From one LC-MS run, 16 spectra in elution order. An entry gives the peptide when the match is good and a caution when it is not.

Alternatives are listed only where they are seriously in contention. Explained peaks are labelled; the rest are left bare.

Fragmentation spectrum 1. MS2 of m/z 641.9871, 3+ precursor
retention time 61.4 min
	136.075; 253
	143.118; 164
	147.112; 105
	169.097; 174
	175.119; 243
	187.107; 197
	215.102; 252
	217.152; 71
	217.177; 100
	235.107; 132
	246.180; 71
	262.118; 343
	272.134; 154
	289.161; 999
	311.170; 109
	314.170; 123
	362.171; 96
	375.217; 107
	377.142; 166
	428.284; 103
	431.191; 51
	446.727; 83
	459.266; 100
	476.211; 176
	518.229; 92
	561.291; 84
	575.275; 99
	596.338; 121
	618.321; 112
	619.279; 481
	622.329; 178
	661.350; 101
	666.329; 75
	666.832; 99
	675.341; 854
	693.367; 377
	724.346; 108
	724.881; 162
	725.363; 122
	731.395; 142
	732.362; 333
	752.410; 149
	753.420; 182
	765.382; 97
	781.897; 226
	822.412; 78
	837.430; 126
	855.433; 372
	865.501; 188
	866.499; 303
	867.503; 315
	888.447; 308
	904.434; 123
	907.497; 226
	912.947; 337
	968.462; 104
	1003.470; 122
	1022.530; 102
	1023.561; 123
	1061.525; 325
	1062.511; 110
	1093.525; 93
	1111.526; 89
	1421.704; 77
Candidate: not identified

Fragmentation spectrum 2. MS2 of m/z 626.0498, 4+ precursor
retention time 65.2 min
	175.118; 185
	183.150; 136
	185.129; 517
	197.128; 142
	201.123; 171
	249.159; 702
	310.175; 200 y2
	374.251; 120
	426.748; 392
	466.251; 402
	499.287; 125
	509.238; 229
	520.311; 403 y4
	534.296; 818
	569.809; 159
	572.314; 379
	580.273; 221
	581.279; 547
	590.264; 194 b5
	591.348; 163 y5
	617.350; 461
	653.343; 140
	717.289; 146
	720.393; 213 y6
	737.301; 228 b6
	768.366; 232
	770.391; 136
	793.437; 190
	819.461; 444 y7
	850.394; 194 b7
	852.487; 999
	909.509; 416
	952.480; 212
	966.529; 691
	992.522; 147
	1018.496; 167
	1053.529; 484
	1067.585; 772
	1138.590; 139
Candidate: RFDNGM[Oxidation]IC[Carbamidomethyl]ATENSAVVEAPIYK
ID confidence: high, 90%
PTMs: oxidation on M6 and carbamidomethylation on C8
Explained intensity: 16%
From protein: Aldehyde-alcohol dehydrogenase (adhE, A0AAX1K2M4)
Organism: Streptococcus mutans

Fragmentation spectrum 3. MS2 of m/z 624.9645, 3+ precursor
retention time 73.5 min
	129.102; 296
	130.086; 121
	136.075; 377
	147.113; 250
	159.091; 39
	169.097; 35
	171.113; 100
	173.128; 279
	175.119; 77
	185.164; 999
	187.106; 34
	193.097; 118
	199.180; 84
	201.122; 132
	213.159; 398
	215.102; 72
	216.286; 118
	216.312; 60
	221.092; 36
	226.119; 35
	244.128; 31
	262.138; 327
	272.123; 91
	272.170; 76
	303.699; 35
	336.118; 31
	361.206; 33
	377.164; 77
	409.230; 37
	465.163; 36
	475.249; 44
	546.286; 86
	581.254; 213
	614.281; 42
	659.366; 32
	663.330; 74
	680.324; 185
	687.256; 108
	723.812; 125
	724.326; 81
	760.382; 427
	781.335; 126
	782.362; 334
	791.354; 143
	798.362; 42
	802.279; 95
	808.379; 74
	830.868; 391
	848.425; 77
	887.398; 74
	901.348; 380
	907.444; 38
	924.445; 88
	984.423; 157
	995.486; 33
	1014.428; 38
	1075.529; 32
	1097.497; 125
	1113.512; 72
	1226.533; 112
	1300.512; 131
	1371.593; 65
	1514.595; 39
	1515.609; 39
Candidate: no reliable match

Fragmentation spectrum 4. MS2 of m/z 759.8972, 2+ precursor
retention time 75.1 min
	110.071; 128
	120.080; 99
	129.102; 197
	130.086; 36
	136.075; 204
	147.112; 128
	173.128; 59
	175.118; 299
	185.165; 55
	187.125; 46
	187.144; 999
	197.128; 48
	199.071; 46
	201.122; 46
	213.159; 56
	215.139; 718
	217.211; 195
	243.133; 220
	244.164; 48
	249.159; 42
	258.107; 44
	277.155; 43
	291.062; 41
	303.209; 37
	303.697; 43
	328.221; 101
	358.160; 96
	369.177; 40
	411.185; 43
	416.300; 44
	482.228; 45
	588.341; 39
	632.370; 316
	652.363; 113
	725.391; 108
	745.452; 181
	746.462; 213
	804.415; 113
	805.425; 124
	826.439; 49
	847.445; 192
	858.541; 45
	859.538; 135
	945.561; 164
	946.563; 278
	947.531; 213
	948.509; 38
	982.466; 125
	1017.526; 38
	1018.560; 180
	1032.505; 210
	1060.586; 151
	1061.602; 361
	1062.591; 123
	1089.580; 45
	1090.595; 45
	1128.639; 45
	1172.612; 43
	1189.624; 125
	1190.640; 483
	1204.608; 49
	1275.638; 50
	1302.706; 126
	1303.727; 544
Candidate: unassigned

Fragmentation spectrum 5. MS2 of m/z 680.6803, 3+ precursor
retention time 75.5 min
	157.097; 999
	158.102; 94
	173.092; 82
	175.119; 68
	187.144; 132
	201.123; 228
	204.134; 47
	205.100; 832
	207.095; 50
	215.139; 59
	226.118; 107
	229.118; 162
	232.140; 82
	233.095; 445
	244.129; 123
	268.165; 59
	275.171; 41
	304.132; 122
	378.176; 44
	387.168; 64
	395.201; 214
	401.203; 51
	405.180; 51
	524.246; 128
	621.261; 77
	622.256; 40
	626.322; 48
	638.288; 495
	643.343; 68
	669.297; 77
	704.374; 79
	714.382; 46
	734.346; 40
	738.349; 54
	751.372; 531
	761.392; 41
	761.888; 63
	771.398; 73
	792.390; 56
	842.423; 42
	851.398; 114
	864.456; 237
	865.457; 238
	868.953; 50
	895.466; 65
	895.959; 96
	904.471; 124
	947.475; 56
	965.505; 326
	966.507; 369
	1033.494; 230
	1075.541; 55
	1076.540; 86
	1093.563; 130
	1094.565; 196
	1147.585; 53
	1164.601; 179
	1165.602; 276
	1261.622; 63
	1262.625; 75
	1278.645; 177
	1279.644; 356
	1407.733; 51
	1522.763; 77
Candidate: unidentified
A peptide near this m/z would explain some peaks: TMATIDKNAQTLLNEYGR (3+, m/z 680.35): 175.12 [y1], 232.14 [y2], 233.10 [b2], 304.13 [b3], 395.20 [y3], 405.18 [b4], 524.25 [y4], 638.29 [y5], 751.37 [y6], 761.39 [b7], 864.46 [y7], 965.51 [y8], 1093.56 [y9], 1164.60 [y10], 1278.65 [y11]

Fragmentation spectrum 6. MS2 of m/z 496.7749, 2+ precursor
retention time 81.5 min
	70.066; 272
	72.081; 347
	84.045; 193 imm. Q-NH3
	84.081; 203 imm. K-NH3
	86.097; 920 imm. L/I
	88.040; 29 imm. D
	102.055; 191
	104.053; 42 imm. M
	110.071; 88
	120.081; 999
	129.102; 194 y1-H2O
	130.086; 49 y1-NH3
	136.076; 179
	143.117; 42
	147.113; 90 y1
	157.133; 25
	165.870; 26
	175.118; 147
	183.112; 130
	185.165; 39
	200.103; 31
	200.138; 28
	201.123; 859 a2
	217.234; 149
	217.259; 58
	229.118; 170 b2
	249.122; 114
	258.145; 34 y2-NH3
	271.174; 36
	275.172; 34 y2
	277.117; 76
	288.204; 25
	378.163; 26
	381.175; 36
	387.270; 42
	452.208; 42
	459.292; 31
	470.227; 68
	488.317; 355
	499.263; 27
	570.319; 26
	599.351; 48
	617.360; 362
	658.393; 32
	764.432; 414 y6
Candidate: IDLKTM[Oxidation]QK
ID confidence: very low, 25%
Alternatives: something else - moderate, 75%

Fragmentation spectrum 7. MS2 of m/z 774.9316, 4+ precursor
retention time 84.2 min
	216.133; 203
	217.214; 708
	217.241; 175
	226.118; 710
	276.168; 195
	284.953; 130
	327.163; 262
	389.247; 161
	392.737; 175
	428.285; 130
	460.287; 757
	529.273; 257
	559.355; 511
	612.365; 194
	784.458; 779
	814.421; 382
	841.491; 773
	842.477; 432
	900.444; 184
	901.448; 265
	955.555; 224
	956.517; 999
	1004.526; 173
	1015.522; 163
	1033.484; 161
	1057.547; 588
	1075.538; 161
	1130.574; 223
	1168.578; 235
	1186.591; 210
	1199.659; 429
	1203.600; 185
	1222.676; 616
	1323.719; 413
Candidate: none found

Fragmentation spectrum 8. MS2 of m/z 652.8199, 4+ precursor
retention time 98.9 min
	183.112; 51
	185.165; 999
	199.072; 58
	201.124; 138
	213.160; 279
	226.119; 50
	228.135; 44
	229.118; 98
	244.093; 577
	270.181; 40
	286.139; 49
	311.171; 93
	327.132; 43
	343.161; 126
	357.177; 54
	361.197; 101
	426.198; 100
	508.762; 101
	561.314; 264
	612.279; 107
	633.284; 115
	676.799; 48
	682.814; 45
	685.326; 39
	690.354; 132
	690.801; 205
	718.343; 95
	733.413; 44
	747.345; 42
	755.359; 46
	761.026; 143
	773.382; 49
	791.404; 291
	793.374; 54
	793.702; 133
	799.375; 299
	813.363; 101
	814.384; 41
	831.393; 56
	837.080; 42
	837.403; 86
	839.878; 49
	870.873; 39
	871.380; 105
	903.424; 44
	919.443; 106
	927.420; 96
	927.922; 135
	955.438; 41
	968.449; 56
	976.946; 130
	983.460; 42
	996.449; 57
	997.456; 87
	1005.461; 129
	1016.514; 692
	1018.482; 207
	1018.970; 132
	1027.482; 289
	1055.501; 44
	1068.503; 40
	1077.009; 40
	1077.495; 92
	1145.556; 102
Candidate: not identified

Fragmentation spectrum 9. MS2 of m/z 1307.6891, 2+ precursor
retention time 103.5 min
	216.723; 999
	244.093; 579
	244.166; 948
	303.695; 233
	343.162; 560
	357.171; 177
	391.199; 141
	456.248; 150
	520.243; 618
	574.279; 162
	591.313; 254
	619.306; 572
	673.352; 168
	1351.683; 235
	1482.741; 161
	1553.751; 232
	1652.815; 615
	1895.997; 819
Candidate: no confident match

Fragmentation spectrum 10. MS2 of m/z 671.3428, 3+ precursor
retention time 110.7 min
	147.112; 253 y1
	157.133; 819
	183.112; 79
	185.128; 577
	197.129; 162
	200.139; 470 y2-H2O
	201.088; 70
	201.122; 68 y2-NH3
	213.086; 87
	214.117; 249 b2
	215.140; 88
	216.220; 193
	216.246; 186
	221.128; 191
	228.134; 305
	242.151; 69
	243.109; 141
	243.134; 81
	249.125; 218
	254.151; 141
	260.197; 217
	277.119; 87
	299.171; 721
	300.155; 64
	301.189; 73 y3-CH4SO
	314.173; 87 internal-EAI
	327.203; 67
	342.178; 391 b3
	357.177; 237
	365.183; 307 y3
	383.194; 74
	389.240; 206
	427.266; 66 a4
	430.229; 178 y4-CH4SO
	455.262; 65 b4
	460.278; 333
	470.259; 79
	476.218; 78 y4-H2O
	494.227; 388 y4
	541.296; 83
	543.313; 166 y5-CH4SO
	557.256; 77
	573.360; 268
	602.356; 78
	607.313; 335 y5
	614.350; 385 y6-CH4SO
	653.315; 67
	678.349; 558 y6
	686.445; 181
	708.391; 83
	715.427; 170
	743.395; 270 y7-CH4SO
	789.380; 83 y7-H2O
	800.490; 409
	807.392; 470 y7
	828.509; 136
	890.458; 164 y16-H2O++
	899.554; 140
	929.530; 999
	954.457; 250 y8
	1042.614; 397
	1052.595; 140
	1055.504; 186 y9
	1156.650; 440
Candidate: VNQIGTLTETFEAIEM[Oxidation]AK as its M+1 isotope
ID confidence: high, 90%
PTMs: oxidation on M16
Explained intensity: 38%
Another precursor seems to contribute: ALNIENIIAEIK (2+, m/z 670.89): 185.13 [b2], 260.20 [y2], 299.17 [b3], 389.24 [y3], 460.28 [y4], 541.30 [b5], 573.36 [y5], 686.45 [y6], 800.49 [y7], 929.53 [y8], 1042.61 [y9], 1156.65 [y10]

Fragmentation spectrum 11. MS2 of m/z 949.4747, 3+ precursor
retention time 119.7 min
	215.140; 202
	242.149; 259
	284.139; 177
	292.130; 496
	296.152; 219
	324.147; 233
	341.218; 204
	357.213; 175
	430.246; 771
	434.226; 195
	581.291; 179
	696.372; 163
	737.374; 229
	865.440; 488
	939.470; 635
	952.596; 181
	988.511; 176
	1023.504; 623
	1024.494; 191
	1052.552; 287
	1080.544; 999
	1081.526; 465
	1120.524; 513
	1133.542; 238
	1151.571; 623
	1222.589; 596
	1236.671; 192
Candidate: no peptide assigned
A peptide near this m/z would explain some peaks: TIAAAQYASGADVIYQAAGGTGAGVFSEAK (3+, m/z 949.13): 215.14 [b2], 357.21 [b4], 434.23 [y4], 581.29 [y5], 865.44 [y9], 1023.50 [y11], 1120.52 [b12], 1151.57 [y13]

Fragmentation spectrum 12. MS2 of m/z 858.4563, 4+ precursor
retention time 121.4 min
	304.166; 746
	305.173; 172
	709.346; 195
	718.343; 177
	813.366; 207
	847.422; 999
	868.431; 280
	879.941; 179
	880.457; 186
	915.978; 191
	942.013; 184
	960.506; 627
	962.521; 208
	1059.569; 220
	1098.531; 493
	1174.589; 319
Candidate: unknown

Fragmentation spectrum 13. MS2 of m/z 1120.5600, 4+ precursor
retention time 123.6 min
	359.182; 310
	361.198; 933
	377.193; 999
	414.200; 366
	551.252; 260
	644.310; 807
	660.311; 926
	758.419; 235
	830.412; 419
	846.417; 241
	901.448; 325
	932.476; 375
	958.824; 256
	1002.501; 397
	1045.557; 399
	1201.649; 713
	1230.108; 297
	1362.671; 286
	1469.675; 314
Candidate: no reliable match

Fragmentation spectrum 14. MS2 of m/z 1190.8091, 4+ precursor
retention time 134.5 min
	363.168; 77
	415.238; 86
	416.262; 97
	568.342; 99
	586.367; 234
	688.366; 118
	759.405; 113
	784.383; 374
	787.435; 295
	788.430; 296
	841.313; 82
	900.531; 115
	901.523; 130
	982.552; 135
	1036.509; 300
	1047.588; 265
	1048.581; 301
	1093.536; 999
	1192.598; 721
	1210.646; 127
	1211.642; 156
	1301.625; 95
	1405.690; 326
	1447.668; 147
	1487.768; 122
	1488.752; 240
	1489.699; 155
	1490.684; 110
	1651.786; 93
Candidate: no confident match

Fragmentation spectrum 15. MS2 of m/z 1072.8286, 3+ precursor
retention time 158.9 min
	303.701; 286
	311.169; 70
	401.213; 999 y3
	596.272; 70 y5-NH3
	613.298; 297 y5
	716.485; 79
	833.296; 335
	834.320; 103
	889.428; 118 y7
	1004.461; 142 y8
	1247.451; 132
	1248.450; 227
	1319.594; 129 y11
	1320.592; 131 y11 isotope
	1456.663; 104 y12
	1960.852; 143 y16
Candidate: ALEGDTAQEDIIMELMHTVDDYIPDPER
ID confidence: high, 90%
PTMs: none
Explained intensity: 63%
From protein: Elongation factor Tu (tuf, P72483)
Organism: Streptococcus mutans

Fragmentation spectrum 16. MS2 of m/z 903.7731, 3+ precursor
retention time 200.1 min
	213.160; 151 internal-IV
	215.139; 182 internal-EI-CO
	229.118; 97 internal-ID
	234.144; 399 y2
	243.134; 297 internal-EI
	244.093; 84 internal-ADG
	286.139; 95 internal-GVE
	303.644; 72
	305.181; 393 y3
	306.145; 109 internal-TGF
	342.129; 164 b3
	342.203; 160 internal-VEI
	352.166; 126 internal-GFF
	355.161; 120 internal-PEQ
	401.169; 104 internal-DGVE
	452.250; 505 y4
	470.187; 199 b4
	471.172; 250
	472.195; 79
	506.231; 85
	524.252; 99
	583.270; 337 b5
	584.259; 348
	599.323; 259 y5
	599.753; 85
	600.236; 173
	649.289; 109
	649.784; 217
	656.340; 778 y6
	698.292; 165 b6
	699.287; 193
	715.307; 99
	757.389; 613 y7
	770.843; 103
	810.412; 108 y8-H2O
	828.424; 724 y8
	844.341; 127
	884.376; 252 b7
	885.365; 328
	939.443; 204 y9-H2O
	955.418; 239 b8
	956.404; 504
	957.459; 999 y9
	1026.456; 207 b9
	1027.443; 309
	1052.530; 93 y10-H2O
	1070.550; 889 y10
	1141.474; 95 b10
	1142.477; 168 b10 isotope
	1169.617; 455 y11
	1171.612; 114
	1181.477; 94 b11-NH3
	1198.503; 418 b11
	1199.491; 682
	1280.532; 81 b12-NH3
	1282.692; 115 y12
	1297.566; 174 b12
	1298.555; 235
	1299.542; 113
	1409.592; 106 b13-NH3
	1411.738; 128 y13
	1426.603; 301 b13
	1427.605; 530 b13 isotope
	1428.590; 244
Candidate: DPEQIDWAADGVEIVLEATGFFASK as its M+1 isotope
ID confidence: high, 90%
PTMs: none
Explained intensity: 72%

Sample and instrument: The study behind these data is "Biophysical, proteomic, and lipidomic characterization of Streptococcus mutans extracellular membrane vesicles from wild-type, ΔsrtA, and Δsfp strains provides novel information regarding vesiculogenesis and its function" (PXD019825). The material is from Streptococcus mutans serotype C. The sample: material: cytoplasmic membrane; medium: Terleckyj defined medium; genotype: srtA deletion. Proteins were subjected to digestion with trypsin. The instrument was Q Exactive HF.